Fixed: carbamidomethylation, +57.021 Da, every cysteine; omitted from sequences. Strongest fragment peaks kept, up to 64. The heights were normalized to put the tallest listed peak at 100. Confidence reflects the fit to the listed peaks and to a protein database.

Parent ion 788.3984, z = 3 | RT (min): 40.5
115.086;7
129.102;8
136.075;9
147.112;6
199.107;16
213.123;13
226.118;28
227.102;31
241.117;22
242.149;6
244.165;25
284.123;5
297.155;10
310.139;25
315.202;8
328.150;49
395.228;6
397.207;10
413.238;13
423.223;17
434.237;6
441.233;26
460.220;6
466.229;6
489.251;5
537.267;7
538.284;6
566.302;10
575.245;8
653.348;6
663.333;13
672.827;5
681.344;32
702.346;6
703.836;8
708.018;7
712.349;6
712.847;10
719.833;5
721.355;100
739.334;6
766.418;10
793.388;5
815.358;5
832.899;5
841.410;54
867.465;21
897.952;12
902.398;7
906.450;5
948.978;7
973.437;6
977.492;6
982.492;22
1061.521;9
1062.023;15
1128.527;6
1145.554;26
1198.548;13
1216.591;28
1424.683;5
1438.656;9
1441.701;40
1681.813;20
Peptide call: AGIPETLPE[Methyl]PQAYDTSINHAPK (0.90)
Modifications: methylation on E9; Elemental formula: C105H163N27O35; Calculated monoisotopic mass: 2362.1805 Da; Precursor error: -3.0 ppm; Bond coverage: 14 of 21; Order not fixed by the main ion series: A1-I3, P4-T6, P8-E9, S16-I17, N18-H19
Explained peaks: 721.355: y13++, 841.410: y15++, 328.150: int. PET, 1441.701: y13, 681.344: int. PETLPE[Methyl], 227.102: int. PE, 226.118: int. PQ, 1216.591: y11, 441.233: int. IPET, 1145.554: y10, 310.139: int. PET-H2O, 244.165: y2, 241.117: int. PE[Methyl], 982.492: y9, 867.465: y8, 1681.813: y15, 199.107: int. PE-CO, 1062.023: y19++ M+1, 213.123: int. PE[Methyl]-CO, 897.952: y16++, 397.207: int. GIPE, 766.418: y7, 297.155: int. PQA, 712.847: y13-NH3++, 566.302: y5, 136.075: Y immonium, 1061.521: y19++, 575.245: int. PQAYD, 315.202: y3, 129.102: y1-H2O, 708.018: y19+++, 537.267: int. PE[Methyl]PQA, 538.284: int. PETLP, 712.349: y13-H2O++, 466.229: int. PE[Methyl]PQ, 242.149: b3, 434.237: y8++, 1128.527: y10-NH3, 147.112: y1, 460.220: int. PQAY, 672.827: y12++, 832.899: y15-NH3++, 1424.683: y13-NH3

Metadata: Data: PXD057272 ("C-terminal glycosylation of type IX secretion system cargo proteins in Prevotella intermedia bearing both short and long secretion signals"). Sample: Prevotella intermedia ATCC 25611 = DSM 20706. Protease for the digest: trypsin. Instrument and fragmentation method: Orbitrap Fusion Lumos, HCD.